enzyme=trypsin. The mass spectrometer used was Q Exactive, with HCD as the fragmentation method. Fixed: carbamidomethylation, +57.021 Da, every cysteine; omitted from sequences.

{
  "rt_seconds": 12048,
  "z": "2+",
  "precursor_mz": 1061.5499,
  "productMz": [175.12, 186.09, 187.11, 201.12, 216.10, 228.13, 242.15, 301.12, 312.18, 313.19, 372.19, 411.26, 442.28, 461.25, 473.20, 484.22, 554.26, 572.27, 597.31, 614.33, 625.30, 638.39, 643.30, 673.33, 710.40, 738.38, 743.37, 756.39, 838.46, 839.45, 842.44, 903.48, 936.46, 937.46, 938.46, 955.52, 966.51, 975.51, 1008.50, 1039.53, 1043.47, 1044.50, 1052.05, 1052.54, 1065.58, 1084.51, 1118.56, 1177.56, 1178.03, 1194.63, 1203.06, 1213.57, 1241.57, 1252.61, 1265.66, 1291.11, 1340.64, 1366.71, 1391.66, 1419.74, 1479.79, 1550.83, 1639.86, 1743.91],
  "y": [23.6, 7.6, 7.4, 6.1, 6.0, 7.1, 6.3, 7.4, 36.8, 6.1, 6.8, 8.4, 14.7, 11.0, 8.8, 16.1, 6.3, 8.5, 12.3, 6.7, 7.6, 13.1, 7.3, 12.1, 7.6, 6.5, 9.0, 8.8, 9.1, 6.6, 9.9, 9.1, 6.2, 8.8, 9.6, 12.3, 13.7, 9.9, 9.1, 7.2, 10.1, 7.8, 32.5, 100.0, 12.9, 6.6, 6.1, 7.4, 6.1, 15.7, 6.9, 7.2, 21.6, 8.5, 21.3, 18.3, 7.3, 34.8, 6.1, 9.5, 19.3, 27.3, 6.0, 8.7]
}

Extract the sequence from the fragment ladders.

Precursor (2+) at m/z 1061.5499: neutral mass 2121.085 Da.

y-ion series, C-terminus onward, starting at 19.018 (water plus a proton):
y1 175.12: +156.10 = R
y2 312.18: +137.06 = H
y4 484.22: +172.04 = tentatively D + G, order unknown
y5 597.31: +113.09 = L/I
y6 710.40: +113.09 = L/I
y7 838.46: +128.06 = Q
y8 966.51: +128.05 = Q
y9 1065.58: +99.07 = V
y10 1194.63: +129.05 = E
y11 1265.66: +71.03 = A
y12 1366.71: +101.05 = T
y13 1479.79: +113.08 = L/I
y14 1550.83: +71.04 = A
Last y -> MH+ (whole peptide): 571.26 = an unread stretch

The b ladder begins at 1.007 (a proton) and is read from the N-terminus:
b ion 473.20: +472.19 = an unread stretch
b ion 572.27: +99.07 = V
b ion 643.30: +71.03 = A
b ion 756.39: +113.09 = L/I

These steps get as far as [472.19 Da]VALTAEVQQLL[172.04 Da]HR, leaving the gaps open. L stands for leucine or isoleucine, which have the same mass.

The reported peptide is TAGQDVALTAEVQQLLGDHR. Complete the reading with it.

TAGQD weighs 472.192, for the gap of 472.19.
GD weighs 172.048, for the gap of 172.04.
Whole peptide: calculated 2121.081 Da, measured 2121.085.

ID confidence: almost certain, 99%
Annotation: y1 (175.12), int. GQ (186.09), int. VQ (228.13), int. QL (242.15), int. GQD (301.12), y2 (312.18), b5 (473.20), y4 (484.22), b6-H2O (554.26), b6 (572.27), y5 (597.31), b7-H2O (625.30), b7 (643.30), y6 (710.40), b8-H2O (738.38), b8 (756.39), y7 (838.46), y8 (966.51), y18++ (975.51), p-H2O++ (1052.54), y9 (1065.58), y10 (1194.63), y11 (1265.66), y12 (1366.71), y13 (1479.79), y14 (1550.83)